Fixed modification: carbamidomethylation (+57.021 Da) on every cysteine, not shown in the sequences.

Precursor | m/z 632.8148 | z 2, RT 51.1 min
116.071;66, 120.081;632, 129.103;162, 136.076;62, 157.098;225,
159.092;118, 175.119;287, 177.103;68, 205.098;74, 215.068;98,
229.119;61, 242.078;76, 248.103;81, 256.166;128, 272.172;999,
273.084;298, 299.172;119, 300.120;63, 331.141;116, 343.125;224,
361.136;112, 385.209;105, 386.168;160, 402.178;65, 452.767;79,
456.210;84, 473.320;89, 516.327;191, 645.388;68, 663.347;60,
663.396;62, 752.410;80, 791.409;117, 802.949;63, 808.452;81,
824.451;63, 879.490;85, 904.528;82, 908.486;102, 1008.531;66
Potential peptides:
1) [Carbamyl]-TDTLQYLDPR [probable]
Mass error: +4.4 ppm
Bond coverage: 5 of 9
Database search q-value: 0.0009
From protein: Nitrite oxidoreductase, alpha subunit (nxrA, A0A0S4KRS1)
Protein positions: 390-399
Protein's organism: Candidatus Nitrospira
Observed mass: 1263.615 Da
Identified fragments:
immonium Y: 136.08
y1+: 175.12
b2-H2O+: 242.08
y2+: 272.17
b3-H2O+: 343.13
b3+: 361.14
b4-H2O+: 456.21
y5+: 663.35
y6+: 791.41

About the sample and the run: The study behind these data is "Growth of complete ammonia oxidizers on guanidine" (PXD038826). Taxonomy: Candidatus Nitrospira inopinata. Digestion protease: trypsin. The measurements used Q Exactive HF as the mass spectrometer and HCD for fragmentation.